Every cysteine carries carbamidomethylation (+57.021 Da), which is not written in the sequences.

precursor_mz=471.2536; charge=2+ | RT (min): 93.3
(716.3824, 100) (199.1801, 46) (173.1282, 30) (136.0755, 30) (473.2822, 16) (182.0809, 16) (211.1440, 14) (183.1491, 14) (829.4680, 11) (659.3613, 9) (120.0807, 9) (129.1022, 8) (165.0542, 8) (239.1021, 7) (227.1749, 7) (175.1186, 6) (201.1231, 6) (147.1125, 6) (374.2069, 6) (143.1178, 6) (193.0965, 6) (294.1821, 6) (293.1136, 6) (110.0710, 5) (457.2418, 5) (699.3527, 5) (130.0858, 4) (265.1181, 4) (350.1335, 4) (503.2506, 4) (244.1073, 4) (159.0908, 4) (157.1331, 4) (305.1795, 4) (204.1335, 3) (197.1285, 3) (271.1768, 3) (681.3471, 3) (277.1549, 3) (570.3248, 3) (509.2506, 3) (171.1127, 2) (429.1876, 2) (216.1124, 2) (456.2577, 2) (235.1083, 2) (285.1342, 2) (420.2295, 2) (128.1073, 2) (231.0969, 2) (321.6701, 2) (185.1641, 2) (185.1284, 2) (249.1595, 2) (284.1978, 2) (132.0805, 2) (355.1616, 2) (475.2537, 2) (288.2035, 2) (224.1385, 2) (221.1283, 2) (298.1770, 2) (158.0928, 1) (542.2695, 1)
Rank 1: EELLYFK (very likely)
Modified residues: none; Molecular formula: C46H68N8O13; Precursor mass error: +2.2 ppm; Cleavages seen: 4 of 6; Stretches of unproven order: E1-L3
Annotation: 120.0807 [immonium F]; 129.1022 [y1-H2O]; 130.0858 [y1-NH3]; 136.0755 [immonium Y]; 147.1125 [y1]; 231.0969 [a2]; 277.1549 [y2-NH3]; 294.1821 [y2]; 457.2418 [y3]; 570.3248 [y4]

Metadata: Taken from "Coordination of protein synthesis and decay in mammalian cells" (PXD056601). The sample is from Mus musculus. For digestion, trypsin was used. The fragmentation method was HCD, and the measurements were made on Orbitrap Exploris 480.